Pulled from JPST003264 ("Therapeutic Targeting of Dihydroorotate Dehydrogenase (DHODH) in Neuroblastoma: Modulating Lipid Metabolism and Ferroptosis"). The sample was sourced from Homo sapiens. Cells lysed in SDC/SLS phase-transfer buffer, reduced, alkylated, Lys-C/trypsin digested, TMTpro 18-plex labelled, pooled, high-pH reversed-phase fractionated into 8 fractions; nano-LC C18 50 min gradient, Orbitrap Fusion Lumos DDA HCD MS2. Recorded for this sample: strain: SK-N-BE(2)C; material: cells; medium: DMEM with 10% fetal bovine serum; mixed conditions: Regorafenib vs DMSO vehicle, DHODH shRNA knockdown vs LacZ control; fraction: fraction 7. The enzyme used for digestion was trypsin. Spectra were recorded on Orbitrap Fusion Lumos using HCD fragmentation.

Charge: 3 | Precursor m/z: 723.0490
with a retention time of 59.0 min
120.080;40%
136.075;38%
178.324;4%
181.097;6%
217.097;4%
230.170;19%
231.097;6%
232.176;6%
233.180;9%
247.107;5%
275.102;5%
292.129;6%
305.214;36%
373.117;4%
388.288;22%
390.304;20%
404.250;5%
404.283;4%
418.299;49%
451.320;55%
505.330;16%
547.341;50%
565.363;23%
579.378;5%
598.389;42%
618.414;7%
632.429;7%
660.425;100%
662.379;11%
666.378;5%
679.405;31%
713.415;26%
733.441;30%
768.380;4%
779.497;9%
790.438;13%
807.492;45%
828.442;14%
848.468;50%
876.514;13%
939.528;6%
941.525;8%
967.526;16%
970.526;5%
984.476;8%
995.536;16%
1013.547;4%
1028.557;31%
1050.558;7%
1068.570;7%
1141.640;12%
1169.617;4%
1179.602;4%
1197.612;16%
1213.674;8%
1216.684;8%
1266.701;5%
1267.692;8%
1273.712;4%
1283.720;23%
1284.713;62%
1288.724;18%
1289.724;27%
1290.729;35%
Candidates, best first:
1. (tmtpro)-IELFC(cam)TEYQNNK(tmtpro) (firm, 99%)
Modified residues: a TMTpro tag on the N-terminus, carbamidomethylation on C5 and a TMTpro tag on K12
Elemental formula: C84[13C]14H153N19[15N]4O29S
Monoisotopic mass: 2166.1276 Da
Error: -1.1 ppm
Intensity explained: 51%
From protein: COMM domain-containing protein 3 (COMMD3, Q9UBI1)
Protein's organism: Homo sapiens
Precursor neutral mass: 2166.125 Da
Peaks accounted for: 120.080: imm(F), 136.075: imm(Y), 231.097: int TE, 292.129: int YQ, 305.214: tag ion, 390.304: a1, 418.299: b1, 451.320: y1, 547.341: b2, 565.363: y2, 632.429: a3, 660.425: b3, 662.379: y3-NH3, 679.405: y3, 779.497: a4, 790.438: y4-NH3, 807.492: b4, 939.528: a5, 967.526: b5, 970.526: y5, 1050.558: b6-H2O, 1068.570: b6, 1169.617: a7, 1179.602: b7-H2O, 1197.612: b7